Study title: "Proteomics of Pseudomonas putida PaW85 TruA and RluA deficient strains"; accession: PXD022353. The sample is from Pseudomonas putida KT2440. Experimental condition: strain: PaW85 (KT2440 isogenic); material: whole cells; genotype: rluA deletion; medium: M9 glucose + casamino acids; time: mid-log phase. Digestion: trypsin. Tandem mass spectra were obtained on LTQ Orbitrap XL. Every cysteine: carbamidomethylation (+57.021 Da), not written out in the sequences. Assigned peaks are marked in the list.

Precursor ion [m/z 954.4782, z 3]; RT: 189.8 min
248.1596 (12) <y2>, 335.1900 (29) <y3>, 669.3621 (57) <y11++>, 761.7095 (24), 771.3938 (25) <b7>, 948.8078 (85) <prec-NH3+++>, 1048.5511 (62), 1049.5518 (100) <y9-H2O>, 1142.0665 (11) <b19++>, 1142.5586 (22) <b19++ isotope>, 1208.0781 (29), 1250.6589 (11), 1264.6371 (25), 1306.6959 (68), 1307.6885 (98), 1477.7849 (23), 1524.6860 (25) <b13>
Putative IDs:
  ARVTVEDCLEHVDNRFELVMLSTK	0.60
  none of these	0.40
Neutral mass: 2860.413 Da